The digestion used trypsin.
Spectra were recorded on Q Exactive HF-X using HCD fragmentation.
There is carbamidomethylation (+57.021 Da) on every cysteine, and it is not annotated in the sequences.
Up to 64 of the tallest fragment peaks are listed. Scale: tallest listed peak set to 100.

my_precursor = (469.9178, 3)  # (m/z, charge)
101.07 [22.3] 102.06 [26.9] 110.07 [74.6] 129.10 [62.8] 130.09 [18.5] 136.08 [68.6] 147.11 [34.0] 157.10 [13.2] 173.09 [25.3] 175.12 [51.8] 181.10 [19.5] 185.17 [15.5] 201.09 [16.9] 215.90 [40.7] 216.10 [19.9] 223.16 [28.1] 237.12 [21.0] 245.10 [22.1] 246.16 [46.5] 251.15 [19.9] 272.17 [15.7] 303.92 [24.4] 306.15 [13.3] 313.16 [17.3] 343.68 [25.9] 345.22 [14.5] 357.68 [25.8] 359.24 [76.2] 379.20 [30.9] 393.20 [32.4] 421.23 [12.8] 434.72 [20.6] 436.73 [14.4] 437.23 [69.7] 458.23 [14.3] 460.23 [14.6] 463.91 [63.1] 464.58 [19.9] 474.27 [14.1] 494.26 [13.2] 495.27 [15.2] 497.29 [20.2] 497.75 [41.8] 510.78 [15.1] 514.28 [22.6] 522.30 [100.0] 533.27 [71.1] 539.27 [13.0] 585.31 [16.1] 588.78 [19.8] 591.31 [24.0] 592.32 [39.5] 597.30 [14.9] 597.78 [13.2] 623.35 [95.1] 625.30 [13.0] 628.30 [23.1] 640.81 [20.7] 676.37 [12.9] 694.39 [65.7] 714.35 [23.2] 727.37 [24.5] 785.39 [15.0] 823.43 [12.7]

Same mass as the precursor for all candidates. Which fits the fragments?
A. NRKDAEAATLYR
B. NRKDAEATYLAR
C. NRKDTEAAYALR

The answer is B. Ion matches (b and y): 10 for A, 13 for B and 4 for C.

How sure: confident, 99%
Assigned peaks: {"175.12": "y1", "246.16": "y2", "359.24": "y3", "522.30": "y4", "623.35": "y5", "694.39": "y6", "823.43": "y7", "514.28": "b4", "585.31": "b5", "714.35": "b6", "357.68": "b6++", "785.39": "b7", "393.20": "b7++", "676.37": "y6-H2O", "434.72": "b8-H2O++", "463.91": "parent-H2O+++", "102.06": "immonium E", "136.08": "immonium Y"}